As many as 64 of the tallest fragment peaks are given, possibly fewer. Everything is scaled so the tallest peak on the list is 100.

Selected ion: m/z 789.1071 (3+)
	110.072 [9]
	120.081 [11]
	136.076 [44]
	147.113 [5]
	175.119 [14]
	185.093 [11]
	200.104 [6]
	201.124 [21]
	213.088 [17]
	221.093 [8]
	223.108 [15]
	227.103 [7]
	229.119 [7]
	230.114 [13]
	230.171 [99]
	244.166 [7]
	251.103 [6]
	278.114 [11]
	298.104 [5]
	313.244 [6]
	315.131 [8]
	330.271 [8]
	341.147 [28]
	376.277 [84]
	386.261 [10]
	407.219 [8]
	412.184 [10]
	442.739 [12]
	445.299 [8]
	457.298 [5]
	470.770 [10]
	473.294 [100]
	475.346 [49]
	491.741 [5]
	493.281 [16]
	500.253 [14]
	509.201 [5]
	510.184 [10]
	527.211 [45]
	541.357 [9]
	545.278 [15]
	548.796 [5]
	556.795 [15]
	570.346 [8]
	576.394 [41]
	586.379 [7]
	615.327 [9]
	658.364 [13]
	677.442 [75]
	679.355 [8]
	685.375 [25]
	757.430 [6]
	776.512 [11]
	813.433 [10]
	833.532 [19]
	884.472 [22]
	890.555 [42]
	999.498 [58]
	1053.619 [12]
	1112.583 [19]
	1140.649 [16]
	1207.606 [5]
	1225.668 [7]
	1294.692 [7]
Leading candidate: DK(+229.16)PDQADLLSYGGVTTVK(+229.16) (prob. 98%)
Modified residues: a TMT 6/10/11-plex tag on K2 and a TMT 6/10/11-plex tag on K18
Formula: C99[13C]8H175N23[15N]2O34
Theoretical neutral mass: 2364.2942 Da
Precursor mass error: +2.2 ppm
Matched intensity: 82%
Bond coverage: 16 of 17
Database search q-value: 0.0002
Protein match: RE39339p (Pdpr, Q8MQN6)
Position in protein: 911-928
Precursor neutral mass: 2364.299 Da
Residues the ladder does not order: D1-K2
Fragment assignments:
m/z 473.294: b2
m/z 230.171: tag ion
m/z 376.277: y1
m/z 677.442: y4
m/z 999.498: b7
m/z 475.346: y2
m/z 527.211: int(PDQAD)
m/z 136.076: Y immonium
m/z 890.555: y7
m/z 576.394: y3
m/z 341.147: int(PDQ)
m/z 685.375: b4
m/z 884.472: b6
m/z 201.124: int(LS)
m/z 833.532: y6
m/z 1112.583: b8
m/z 213.088: int(PD)
m/z 1140.649: y9
m/z 556.795: b8^2
m/z 223.108: int(SY-CO)
m/z 500.253: b7^2
m/z 1053.619: y8
m/z 442.739: b6^2
m/z 776.512: y5
m/z 185.093: int(PD-CO)
m/z 278.114: int(YGG)
m/z 813.433: b5
m/z 412.184: int(PDQA)
m/z 445.299: a2
m/z 407.219: b5^2
m/z 315.131: int(DQA)
m/z 221.093: int(YG)
m/z 570.346: b3
m/z 1225.668: b9
m/z 1294.692: b10-H2O
m/z 229.119: int(DL)
m/z 251.103: int(SY)
m/z 200.104: int(QA)
m/z 491.741: b7-NH3^2

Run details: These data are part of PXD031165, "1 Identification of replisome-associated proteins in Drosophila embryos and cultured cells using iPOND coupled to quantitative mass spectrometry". Organism: Drosophila melanogaster. iPOND (isolation of proteins on nascent DNA) coupled to TMT quantitative proteomics was used to identify replication fork-associated proteins in post-MZT Drosophila embryos and cultured S2 cells. EdU pulse-labelled samples were compared with thymidine chase controls across biological replicates multiplexed in one TMT experiment per system. Sample details: extract: iPOND streptavidin pull-down of EdU-labelled nascent chromatin; multiplexed conditions: EdU pulse and thymidine chase replicates. The protease here was trypsin. Spectra were acquired by HCD fragmentation.